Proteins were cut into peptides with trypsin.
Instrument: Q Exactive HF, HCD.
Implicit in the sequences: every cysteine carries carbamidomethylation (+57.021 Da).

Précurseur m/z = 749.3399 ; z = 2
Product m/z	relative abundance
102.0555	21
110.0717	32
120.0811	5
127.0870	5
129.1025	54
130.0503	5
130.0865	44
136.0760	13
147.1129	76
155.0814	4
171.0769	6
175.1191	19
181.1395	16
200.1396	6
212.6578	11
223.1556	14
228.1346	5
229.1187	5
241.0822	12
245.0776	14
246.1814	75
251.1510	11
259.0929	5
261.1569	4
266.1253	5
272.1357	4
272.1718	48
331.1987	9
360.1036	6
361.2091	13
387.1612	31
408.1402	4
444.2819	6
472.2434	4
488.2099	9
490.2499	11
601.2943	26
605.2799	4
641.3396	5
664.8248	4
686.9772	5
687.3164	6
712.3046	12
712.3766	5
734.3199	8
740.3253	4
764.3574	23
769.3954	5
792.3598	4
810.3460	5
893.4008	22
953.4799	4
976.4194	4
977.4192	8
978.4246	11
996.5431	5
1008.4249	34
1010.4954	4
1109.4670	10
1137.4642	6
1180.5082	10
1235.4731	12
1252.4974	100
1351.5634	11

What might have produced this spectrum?
RDDTIYEDEDVK [99%]

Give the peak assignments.
- 102.0555: imm E
- 129.1025: y1-H2O
- 130.0865: y1-NH3
- 136.0760: imm Y
- 147.1129: y1
- 245.0776: internal-ED
- 246.1814: y2
- 272.1357: b2
- 360.1036: internal-DED
- 361.2091: y3
- 387.1612: b3
- 408.1402: internal-YED
- 472.2434: y4-H2O
- 488.2099: b4
- 490.2499: y4
- 601.2943: b5
- 605.2799: y5
- 734.3199: y6
- 764.3574: b6
- 893.4008: b7
- 1008.4249: b8
- 1137.4642: b9
- 1235.4731: b10-NH3
- 1252.4974: b10
- 1351.5634: b11